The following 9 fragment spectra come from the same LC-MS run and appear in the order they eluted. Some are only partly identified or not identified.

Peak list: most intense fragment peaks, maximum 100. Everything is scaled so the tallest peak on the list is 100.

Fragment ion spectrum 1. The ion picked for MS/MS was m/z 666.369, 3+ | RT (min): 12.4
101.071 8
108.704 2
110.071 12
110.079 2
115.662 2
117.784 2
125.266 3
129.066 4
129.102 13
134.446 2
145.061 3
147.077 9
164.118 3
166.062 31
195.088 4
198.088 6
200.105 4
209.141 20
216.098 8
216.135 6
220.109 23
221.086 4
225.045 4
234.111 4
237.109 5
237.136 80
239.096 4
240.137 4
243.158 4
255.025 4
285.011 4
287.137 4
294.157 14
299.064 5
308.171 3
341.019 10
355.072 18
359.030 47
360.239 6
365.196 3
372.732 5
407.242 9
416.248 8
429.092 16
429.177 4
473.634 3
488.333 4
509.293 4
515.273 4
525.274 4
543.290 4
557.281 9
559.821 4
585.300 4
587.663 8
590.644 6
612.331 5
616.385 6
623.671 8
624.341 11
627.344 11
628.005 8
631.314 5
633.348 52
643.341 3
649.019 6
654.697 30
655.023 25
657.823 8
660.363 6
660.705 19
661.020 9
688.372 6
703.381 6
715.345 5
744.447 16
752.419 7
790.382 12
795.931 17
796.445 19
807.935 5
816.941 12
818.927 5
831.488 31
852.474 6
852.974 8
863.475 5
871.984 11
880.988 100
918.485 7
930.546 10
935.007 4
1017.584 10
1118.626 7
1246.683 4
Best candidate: VHGLSKEQTSVSGAQKGRK
Conf.: 99%
Mods: none; Source protein: Semenogelin-1 (SEMG1, P04279); Position in protein: 168-186
Peak identities:
y3	360.239
y4	488.333
y5	616.385
y7	744.447
y7^2+	372.732
y8	831.488
y8^2+	416.248
y9	930.546
y10	1017.584
y10^2+	509.293
y11	1118.626
y11^2+	559.821
y12	1246.683
y13^2+	688.372
y14^2+	752.419
y15^2+	795.931
y16^2+	852.474
y17^2+	880.988
y17^3+	587.663
y18^3+	633.348
b2	237.136
b3	294.157
b4	407.242
b12^2+	627.344
y1-H2O	129.102
y17-H2O^2+	871.984
b10-H2O^2+	525.274
a2	209.141
parent-H2O^3+	660.363
parent-NH3^3+	660.705
int GA	129.066
int SG	145.061
int HG	195.088
int SGA-H2O	198.088
int AQ	200.105
int SGA	216.098
int SK	216.135
int HGL	308.171
imm(Q)	101.071
imm(H)	110.071
y15^2+ isotope	796.445
y16^2+ isotope	852.974

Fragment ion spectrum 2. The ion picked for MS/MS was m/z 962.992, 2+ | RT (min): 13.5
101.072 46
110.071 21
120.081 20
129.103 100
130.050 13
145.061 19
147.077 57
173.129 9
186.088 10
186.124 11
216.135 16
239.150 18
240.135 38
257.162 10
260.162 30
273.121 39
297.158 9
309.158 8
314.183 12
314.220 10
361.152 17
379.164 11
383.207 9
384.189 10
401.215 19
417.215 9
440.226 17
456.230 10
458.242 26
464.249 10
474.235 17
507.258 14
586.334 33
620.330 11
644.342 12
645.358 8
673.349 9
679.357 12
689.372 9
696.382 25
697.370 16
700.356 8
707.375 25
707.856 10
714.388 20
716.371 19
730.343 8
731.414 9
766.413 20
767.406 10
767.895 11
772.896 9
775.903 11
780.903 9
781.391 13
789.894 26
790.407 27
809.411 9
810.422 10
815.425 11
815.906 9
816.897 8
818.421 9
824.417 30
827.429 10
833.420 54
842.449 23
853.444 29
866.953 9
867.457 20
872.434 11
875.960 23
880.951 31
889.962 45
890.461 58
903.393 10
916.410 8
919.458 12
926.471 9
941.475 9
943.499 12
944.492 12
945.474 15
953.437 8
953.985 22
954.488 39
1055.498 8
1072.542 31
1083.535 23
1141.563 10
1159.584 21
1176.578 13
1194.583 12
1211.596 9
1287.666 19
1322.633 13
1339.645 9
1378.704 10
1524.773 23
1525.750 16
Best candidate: SGQKGKQQTESKGSFSIQ
Conf.: 99%
Mods: none; Source protein: Semenogelin-1 (SEMG1, P04279); Position in protein: 49-66
Peak identities:
y1	147.077
y2	260.162
y7	766.413
y8	853.444
y10	1083.535
y11	1211.596
y12	1339.645
y14	1524.773
y17^2+	919.458
b2	145.061
b3	273.121
b4	401.215
b5	458.242
b6	586.334
b7	714.388
b8	842.449
b9	943.499
b10	1072.542
b11	1159.584
b12	1287.666
b12^2+	644.342
b14^2+	716.371
b15^2+	789.894
b16^2+	833.420
b17^2+	889.962
y1-NH3	130.050
y11-NH3	1194.583
y12-NH3	1322.633
y15-NH3^2+	818.421
b4-H2O	383.207
b4-NH3	384.189
b5-H2O	440.226
b7-H2O	696.382
b7-NH3	697.370
b9-NH3	926.471
b10-NH3	1055.498
b11-H2O	1141.563
b14-H2O^2+	707.375
b14-NH3^2+	707.856
b15-H2O^2+	780.903
b15-NH3^2+	781.391
b17-H2O^2+	880.951
parent-H2O^2+	953.985
parent-NH3^2+	954.488
int GQ	186.088
int KG	186.124
int SK	216.135
int QK	257.162
int GQK	314.183
int KGK	314.220
int GSFS	379.164
imm(Q)	101.072
imm(F)	120.081
y7 isotope	767.406
b15^2+ isotope	790.407
b17^2+ isotope	890.461
b9 isotope	944.492

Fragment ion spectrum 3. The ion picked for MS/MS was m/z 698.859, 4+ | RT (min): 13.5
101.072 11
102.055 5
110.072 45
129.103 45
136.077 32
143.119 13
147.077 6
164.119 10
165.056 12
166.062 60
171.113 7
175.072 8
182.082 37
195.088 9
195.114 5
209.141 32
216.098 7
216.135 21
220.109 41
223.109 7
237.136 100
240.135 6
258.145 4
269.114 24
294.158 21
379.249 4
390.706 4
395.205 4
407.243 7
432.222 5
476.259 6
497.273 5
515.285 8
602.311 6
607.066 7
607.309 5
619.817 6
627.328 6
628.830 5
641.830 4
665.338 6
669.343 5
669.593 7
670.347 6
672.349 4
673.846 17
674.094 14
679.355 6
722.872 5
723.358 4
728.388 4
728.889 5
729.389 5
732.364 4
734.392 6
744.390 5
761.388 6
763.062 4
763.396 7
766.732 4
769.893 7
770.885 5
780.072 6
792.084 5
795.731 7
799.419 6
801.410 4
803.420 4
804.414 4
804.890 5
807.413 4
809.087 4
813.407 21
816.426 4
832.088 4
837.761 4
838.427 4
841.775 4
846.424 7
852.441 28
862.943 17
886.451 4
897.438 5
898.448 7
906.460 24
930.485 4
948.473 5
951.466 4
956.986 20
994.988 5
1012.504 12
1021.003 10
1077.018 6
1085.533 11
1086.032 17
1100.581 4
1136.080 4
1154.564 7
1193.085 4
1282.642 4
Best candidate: VHGLSKEQTSVSGAQKGRKQGGSQSSY picked at isotope +1
Conf.: 99%
Mods: none; Source protein: Semenogelin-1 (SEMG1, P04279); Position in protein: 168-194
Peak identities:
y1	182.082
y2	269.114
y11	1154.564
y12	1282.642
y12^2+	641.830
y15^2+	769.893
y16^2+	813.407
y17^2+	862.943
y18^2+	906.460
y19^2+	956.986
y20^2+	1021.003
y21^2+	1085.533
y22^3+	766.732
y23^2+	1193.085
y23^3+	795.731
y25^3+	852.441
y26^4+	673.846
b2	237.136
b3	294.158
b4	407.243
b12^2+	627.328
b25^3+	841.775
y14-H2O^2+	732.364
y15-NH3^2+	761.388
y16-H2O^2+	804.414
y16-NH3^2+	804.890
y18-H2O^2+	897.438
y19-NH3^2+	948.473
y20-NH3^2+	1012.504
y21-NH3^2+	1077.018
b5-H2O	476.259
b7-NH3	734.392
a2	209.141
a4	379.249
int GL-CO	143.119
int SS-CO	147.077
int GL	171.113
int SS	175.072
int HG	195.088
int SQ	216.098
int SK	216.135
int KE-H2O	240.135
int KE	258.145
int HGLS	395.205
imm(Q)	101.072
imm(E)	102.055
imm(H)	110.072
imm(Y)	136.077
y26^4+ isotope	674.094
y21^2+ isotope	1086.032

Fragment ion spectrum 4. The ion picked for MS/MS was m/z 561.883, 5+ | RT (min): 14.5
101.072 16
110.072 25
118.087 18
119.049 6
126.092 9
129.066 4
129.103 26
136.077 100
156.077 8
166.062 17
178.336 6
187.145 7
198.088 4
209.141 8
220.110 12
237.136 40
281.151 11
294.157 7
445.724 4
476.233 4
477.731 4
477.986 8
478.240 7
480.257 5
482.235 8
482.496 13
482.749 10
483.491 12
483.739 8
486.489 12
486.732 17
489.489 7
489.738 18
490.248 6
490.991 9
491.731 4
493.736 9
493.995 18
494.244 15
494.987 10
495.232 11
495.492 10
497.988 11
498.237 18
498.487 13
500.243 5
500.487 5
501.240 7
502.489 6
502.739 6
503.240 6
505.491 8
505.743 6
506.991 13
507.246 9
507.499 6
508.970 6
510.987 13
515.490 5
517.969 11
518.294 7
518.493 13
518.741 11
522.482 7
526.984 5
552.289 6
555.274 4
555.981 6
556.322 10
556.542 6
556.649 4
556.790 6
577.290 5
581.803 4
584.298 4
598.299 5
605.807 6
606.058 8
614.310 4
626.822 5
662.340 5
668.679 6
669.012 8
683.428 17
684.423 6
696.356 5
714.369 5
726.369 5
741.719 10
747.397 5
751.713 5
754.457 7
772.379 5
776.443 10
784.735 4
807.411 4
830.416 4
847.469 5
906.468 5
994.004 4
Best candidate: VHGLSKEQASASGAQKGRTQGGSQSSYV
Conf.: 90%
Mods: none; Source protein: Semenogelin-2 (SEMG2, Q02383); Position in protein: 168-195
Peak identities:
y1	118.087
y2	281.151
b2	237.136
b3	294.157
b13^2+	626.822
b14^2+	662.340
b15^2+	726.369
b23^3+	741.719
a2	209.141
imm(Q)	101.072
imm(H)	110.072
imm(Y)	136.077

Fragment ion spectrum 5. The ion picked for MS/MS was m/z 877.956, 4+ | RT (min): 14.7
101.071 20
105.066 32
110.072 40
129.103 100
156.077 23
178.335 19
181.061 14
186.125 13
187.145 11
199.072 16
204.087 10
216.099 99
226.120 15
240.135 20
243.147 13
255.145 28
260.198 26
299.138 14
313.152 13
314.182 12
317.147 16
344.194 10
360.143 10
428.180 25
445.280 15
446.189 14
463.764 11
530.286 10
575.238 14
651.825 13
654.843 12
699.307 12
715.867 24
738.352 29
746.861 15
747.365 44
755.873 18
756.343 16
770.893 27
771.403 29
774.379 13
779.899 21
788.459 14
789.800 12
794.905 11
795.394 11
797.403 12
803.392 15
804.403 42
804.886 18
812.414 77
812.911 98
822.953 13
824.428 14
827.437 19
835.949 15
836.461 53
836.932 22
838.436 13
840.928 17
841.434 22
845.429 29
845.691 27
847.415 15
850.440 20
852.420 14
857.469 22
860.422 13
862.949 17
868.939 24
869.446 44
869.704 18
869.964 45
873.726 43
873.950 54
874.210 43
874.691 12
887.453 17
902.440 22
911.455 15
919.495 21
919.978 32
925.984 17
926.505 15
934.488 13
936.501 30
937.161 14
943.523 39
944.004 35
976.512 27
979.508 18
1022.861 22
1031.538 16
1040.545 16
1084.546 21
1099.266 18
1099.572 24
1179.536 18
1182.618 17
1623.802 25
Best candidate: SQTEEKAQGKSQKQITIPSQEQEHSQKANKI
Conf.: 99%
Mods: none; Source protein: Semenogelin-1 (SEMG1, P04279); Position in protein: 316-346
Peak identities:
y2	260.198
y4	445.280
y7	788.459
y10	1182.618
y14	1623.802
y14^2+	812.414
y15^2+	868.939
y16^2+	919.495
b2	216.099
b3	317.147
b4	446.189
b5	575.238
b7	774.379
b8	902.440
b12^2+	651.825
b13^2+	715.867
b14^2+	779.899
b15^2+	836.461
b17^2+	943.523
b20^2+	1099.572
b26^3+	979.508
y14-H2O^2+	803.392
y15-NH3^2+	860.422
y18-NH3^2+	1031.538
b2-NH3	199.072
b3-H2O	299.138
b4-H2O	428.180
b7-H2O	756.343
b14-H2O^2+	770.893
b14-NH3^2+	771.403
b15-H2O^2+	827.437
b17-H2O^2+	934.488
parent-NH3^4+	873.726
int PSQ	313.152
int QGK	314.182
int KSQ	344.194
int TEE	360.143
int PSQEQE	699.307
imm(Q)	101.071
imm(H)	110.072
y14^2+ isotope	812.911
y15^2+ isotope	869.446

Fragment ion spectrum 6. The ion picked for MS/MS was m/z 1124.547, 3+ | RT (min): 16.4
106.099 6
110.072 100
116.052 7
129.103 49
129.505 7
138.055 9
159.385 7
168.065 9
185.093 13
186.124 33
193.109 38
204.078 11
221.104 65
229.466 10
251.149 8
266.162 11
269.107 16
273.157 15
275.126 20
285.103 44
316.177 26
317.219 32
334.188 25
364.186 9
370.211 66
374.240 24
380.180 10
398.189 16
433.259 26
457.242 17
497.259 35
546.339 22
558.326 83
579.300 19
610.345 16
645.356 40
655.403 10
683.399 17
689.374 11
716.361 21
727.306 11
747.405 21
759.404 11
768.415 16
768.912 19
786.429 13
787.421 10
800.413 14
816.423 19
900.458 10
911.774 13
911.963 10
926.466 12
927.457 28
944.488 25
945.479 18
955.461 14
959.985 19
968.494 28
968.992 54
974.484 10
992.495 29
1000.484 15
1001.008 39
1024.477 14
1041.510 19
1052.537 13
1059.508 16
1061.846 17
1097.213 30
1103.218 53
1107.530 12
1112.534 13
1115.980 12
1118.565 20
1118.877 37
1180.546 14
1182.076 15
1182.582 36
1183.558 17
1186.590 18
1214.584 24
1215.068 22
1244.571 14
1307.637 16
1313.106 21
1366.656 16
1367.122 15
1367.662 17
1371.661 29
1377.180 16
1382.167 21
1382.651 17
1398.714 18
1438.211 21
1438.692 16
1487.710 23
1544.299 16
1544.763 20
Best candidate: HM[Oxidation]IVIHHKGGQAHHGTQNPSQDQGNSPSGKGL picked at isotope +1
Conf.: 50%
Other candidates: HM[Oxidation]IVIHHKGGQAHHGTQN[Deamidated]PSQDQGNSPSGKGL, probability 20%; H[Oxidation]MIVIHHKGGQAHHGTQNPSQDQGNSPSGKGL picked at isotope +1, probability 10%; HM[Oxidation]IVIHHKGGQAHHGTQ[Deamidated]NPSQDQGNSPSGKGL, probability 5%
Source protein: Semenogelin-2 (SEMG2, Q02383); Position in protein: 124-155
Peak identities (first sequence):
y3	317.219
y4	374.240
y6	558.326
y7	645.356
y8	759.404
y9	816.423
y10	944.488
y11	1059.508
y14	1371.661
b2	285.103
b3	398.189
b4	497.259
b5	610.345
b6	747.405
b14^2+	800.413
b18^2+	1000.484
y10-H2O	926.466
y10-NH3	927.457
y11-H2O	1041.510
b2-CH4SO	221.104
b3-CH4SO	334.188
b3-H2O	380.180
b4-CH4SO	433.259
b5-CH4SO	546.339
b6-CH4SO	683.399
b9-NH3	1052.537
parent-NH3^3+	1118.565
int SGK	273.157
int PSGK	370.211
imm(H)	110.072
y10 isotope	945.479

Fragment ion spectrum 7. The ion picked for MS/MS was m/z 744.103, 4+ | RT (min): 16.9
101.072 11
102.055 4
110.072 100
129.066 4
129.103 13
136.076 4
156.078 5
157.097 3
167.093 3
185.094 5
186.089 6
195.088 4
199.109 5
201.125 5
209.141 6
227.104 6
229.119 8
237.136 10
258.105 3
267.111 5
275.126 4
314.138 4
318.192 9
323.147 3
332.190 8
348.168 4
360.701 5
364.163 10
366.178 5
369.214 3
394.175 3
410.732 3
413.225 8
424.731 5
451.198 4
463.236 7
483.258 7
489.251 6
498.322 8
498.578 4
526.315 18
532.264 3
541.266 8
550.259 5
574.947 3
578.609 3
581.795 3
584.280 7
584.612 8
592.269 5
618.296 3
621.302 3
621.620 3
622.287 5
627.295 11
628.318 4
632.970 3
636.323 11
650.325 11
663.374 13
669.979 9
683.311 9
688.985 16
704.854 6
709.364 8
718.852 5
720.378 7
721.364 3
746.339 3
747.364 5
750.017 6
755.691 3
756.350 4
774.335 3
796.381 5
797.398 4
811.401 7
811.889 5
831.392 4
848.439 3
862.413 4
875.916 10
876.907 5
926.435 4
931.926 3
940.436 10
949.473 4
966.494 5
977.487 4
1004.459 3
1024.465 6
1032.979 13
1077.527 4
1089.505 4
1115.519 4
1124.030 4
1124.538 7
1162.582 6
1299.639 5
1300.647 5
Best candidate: RQQLHGQEQGHHGQEEQGLSPEHVEV
Conf.: 99%
Mods: none; Source protein: Protamine-2 (PRM2, P04554); Position in protein: 18-43
Peak identities:
y4	483.258
y6	709.364
y7	796.381
y9	966.494
b3	413.225
b4	526.315
b5	663.374
b5^2+	332.190
b6^2+	360.701
b7	848.439
b7^2+	424.731
b8	977.487
b8^2+	489.251
b10	1162.582
b10^2+	581.795
b11	1299.639
b11^2+	650.325
b12^2+	718.852
b13^2+	747.364
b13^3+	498.578
b14^2+	811.401
b14^3+	541.266
b15^2+	875.916
b15^3+	584.280
b16^2+	940.436
b16^3+	627.295
b17^2+	1004.459
b17^3+	669.979
b18^2+	1032.979
b18^3+	688.985
b19^2+	1089.505
b20^3+	755.691
y2-H2O	229.119
y10-NH3	1077.527
y17-NH3^2+	926.435
b16-NH3^2+	931.926
b18-NH3^2+	1024.465
b20-H2O^2+	1124.030
b20-NH3^2+	1124.538
a4	498.322
int SP-CO	157.097
int HG-CO	167.093
int SP	185.094
int GQ	186.089
int HG	195.088
int PE-CO	199.109
int LS	201.125
int HV-CO	209.141
int PE	227.104
int HV	237.136
int QE	258.105
int EH	267.111
int HH	275.126
int SPE	314.138
int HGQ	323.147
int EHV-H2O	348.168
int PEH	364.163
int EHV	366.178
int SPEH	451.198
int PEHV	463.236
int PEHVE	592.269
imm(Q)	101.072
imm(E)	102.055
imm(H)	110.072
b15^3+ isotope	584.612
y7 isotope	797.398
b14^2+ isotope	811.889
b11 isotope	1300.647

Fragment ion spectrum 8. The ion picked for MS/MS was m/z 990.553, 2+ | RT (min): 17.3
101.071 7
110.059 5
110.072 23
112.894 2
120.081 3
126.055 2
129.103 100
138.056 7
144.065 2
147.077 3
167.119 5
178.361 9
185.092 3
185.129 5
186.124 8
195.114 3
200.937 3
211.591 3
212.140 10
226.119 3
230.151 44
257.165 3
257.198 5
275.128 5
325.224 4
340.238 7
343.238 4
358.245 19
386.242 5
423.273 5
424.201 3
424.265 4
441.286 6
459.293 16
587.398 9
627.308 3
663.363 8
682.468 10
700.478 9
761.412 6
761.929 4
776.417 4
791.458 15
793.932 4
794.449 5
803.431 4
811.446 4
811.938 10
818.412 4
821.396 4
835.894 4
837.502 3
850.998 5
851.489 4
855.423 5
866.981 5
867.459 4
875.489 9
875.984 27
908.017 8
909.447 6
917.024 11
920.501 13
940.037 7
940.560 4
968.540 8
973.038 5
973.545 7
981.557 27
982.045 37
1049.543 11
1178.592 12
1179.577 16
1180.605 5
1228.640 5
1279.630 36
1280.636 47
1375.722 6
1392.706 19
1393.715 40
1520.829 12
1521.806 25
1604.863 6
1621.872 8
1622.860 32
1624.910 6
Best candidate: TKKTKLTEEEKNRLNF picked at isotope +1
Conf.: 99%
Mods: none; Source protein: Alpha-S2-casein (CSN1S2, P02663); Position in protein: 163-178
Peak identities:
y5	663.363
y6	791.458
y7	920.501
y8	1049.543
y9	1178.592
y10	1279.630
y11	1392.706
y12	1520.829
y13	1621.872
y13^2+	811.446
y14^2+	875.489
b2	230.151
b3	358.245
b4	459.293
b5	587.398
b6	700.478
b13^2+	793.932
y11-NH3	1375.722
y13-NH3	1604.863
y14-NH3^2+	866.981
b2-H2O	212.140
b3-H2O	340.238
b4-H2O	441.286
b6-H2O	682.468
parent-NH3^2+	981.557
int TKL-H2O	325.224
int TKL	343.238
imm(F)	120.081
y13^2+ isotope	811.938
y14^2+ isotope	875.984
parent-NH3^2+ isotope	982.045
y9 isotope	1179.577
y10 isotope	1280.636
y11 isotope	1393.715
y13 isotope	1622.860

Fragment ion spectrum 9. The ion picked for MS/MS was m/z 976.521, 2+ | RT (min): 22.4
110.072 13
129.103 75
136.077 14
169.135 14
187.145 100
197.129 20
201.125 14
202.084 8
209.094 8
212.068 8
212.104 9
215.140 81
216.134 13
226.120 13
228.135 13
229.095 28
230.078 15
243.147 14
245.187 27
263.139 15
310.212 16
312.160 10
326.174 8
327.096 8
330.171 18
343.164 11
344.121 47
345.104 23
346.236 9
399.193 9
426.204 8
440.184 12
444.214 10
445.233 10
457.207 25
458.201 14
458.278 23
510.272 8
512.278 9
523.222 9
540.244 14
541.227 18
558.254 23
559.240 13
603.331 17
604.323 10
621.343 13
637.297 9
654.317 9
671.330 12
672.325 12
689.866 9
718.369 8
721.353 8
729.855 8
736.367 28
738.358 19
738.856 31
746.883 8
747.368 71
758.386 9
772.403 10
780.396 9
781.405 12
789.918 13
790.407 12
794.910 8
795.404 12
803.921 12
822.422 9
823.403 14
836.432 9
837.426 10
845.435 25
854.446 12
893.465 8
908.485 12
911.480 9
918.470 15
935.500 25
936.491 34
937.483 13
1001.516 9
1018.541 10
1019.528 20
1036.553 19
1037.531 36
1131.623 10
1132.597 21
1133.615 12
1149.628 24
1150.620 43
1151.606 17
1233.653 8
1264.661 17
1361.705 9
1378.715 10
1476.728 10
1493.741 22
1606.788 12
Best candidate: KNSKYN[Deamidated]SLTINNDITLL
Conf.: 90%
Other candidates: KNSKYNSLTIN[Deamidated]NDITLL, probability 5%
The site of the modification is ambiguous.
Mods: deamidation on N6; Source protein: Chymotrypsinogen A (P00766); Position in protein: 90-106
Peak identities (first sequence):
y2	245.187
y3	346.236
b2	243.147
b4	458.278
b5	621.343
b6	736.367
b7	823.403
b8	936.491
b9	1037.531
b10	1150.620
b11	1264.661
b12	1378.715
b12^2+	689.866
b13	1493.741
b13^2+	747.368
b14	1606.788
b14^2+	803.921
b15^2+	854.446
b2-NH3	226.120
b5-H2O	603.331
b5-NH3	604.323
b6-H2O	718.369
b8-H2O	918.470
b9-H2O	1019.528
b9-H2O^2+	510.272
b10-H2O	1132.597
b10-NH3	1133.615
b12-NH3	1361.705
b13-NH3	1476.728
b13-H2O^2+	738.358
b13-NH3^2+	738.856
b14-H2O^2+	794.910
b14-NH3^2+	795.404
b15-H2O^2+	845.435
a8	908.485
int DIT-H2O	312.160
int DIT	330.171
int NDI	343.164
int NND	344.121
int NDIT	444.214
int INND	457.207
imm(Y)	136.077
b8 isotope	937.483
b10 isotope	1151.606

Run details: The biological material was derived from Homo sapiens. Experimental condition: material: sperm; extract: acid-extracted protamines, gel bands of protamine 1 and 2. The proteins were cleaved with chymotrypsin. Measured on Orbitrap Fusion Lumos.